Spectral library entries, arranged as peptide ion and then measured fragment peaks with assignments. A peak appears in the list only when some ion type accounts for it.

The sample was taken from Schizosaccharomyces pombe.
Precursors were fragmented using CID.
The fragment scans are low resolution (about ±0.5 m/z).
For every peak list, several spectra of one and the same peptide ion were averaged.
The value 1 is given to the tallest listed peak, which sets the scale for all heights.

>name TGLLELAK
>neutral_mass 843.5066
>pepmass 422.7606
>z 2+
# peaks
131.10 ... 0.023 (a_2) / 147.20 ... 0.029 (y_1) / 159.10 ... 0.115 (b_2) / 218.20 ... 0.032 (y_2) / 254.20 ... 0.030 (b_3-H2O) / 272.20 ... 0.182 (b_3) / 331.20 ... 0.070 (y_3) / 343.80 ... 0.116 (y_6++) /
357.20 ... 0.036 (a_4) / 385.20 ... 0.063 (b_4) / 386.30 ... 0.010 (b_4 isotope) / 460.30 ... 0.314 (y_4) / 461.30 ... 0.049 (y_4 isotope) / 496.30 ... 0.024 (b_5-H2O) / 514.30 ... 0.032 (b_5) / 573.30 ... 1.000 (y_5) /
574.40 ... 0.190 (y_5 isotope) / 627.30 ... 0.024 (b_6) / 680.40 ... 0.048 (b_7-H2O) / 681.40 ... 0.014 (b_7-H2O isotope) / 686.40 ... 0.509 (y_6) / 687.50 ... 0.130 (y_6 isotope) / 698.40 ... 0.037 (b_7) / 699.40 ... 0.012 (b_7 isotope) /
743.50 ... 0.147 (y_7) / 744.50 ... 0.040 (y_7 isotope)
$$$$
Confidence: very strong, 99%

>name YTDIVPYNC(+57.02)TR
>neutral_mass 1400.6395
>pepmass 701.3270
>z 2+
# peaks
380.10 ... 0.040 (b_3) / 465.30 ... 0.046 (a_4) / 493.20 ... 0.056 (b_4) / 550.20 ... 0.026 (y_4) / 592.30 ... 0.258 (b_5) / 810.30 ... 1.000 (y_6) / 811.40 ... 0.164 (y_6 isotope) / 852.50 ... 0.024 (b_7) /
909.40 ... 0.213 (y_7) / 910.40 ... 0.034 (y_7 isotope) / 948.50 ... 0.043 (b_8-H2O)
$$$$
Confidence: very strong, 99%

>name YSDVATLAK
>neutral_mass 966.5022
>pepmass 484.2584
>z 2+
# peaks
223.10 ... 0.174 (a_2) / 251.20 ... 0.224 (b_2) / 331.30 ... 0.049 (y_3) / 348.20 ... 0.042 (b_3-H2O) / 366.20 ... 0.093 (b_3) / 432.30 ... 0.120 (y_4) / 433.30 ... 0.033 (y_4 isotope) / 437.20 ... 0.114 (a_4) /
465.20 ... 0.127 (b_4) / 475.40 ... 0.691 (precursor-H2O++) / 503.30 ... 0.361 (y_5) / 504.40 ... 0.051 (y_5 isotope) / 536.30 ... 0.049 (b_5) / 537.30 ... 0.016 (b_5 isotope) / 602.40 ... 0.191 (y_6) / 603.40 ... 0.041 (y_6 isotope) /
717.40 ... 1.000 (y_7) / 718.30 ... 0.183 (y_7 isotope) / 732.40 ... 0.023 (b_7-H2O) / 786.40 ... 0.025 (y_8-H2O) / 804.40 ... 0.201 (y_8) / 805.50 ... 0.054 (y_8 isotope) / 821.50 ... 0.027 (b_8)
$$$$
Confidence: very strong, 99%

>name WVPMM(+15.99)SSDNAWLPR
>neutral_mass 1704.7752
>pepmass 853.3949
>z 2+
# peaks
272.20 ... 0.051 (y_2) / 385.30 ... 0.040 (y_3) / 711.00 ... 1.000 (y_12++) / 756.20 ... 0.036 (y_6) / 1045.30 ... 0.036 (y_9) / 1046.50 ... 0.023 (y_9 isotope) / 1192.60 ... 0.024 (y_10) / 1321.40 ... 0.033 (b_11) /
1322.50 ... 0.018 (b_11 isotope) / 1420.50 ... 0.061 (y_12) / 1421.70 ... 0.043 (y_12 isotope) / 1434.40 ... 0.024 (b_12) / 1435.50 ... 0.023 (b_12 isotope)
$$$$
Confidence: strong, 85%
Also possible: WVPM(+15.99)MSSDNAWLPR (very weak, 15%)

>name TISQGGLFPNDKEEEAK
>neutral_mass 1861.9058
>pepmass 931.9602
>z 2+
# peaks
476.10 ... 0.052 (y_4) / 526.20 ... 0.044 (b_6-H2O) / 605.40 ... 0.068 (y_5) / 639.20 ... 0.113 (b_7-H2O) / 733.40 ... 0.319 (y_6) / 734.40 ... 0.081 (y_6 isotope) / 776.30 ... 0.045 (a_8) / 781.60 ... 0.081 (y_14++) /
786.30 ... 0.163 (b_8-H2O) / 804.30 ... 0.080 (b_8) / 825.00 ... 0.565 (y_15++) / 848.40 ... 0.051 (y_7) / 1041.30 ... 0.093 (y_9-H2O) / 1059.30 ... 1.000 (y_9) / 1130.20 ... 0.084 (b_11) / 1188.50 ... 0.059 (y_10-H2O) /
1206.50 ... 0.506 (y_10) / 1207.40 ... 0.260 (y_10 isotope) / 1376.40 ... 0.096 (y_12) / 1387.50 ... 0.056 (b_13) / 1433.70 ... 0.161 (y_13) / 1434.50 ... 0.100 (y_13 isotope) / 1516.60 ... 0.064 (b_14) / 1517.40 ... 0.046 (b_14 isotope) /
1645.50 ... 0.197 (b_15) / 1646.50 ... 0.122 (b_15 isotope) / 1648.60 ... 0.047 (y_15) / 1716.70 ... 0.050 (b_16)
$$$$
Confidence: very strong, 99%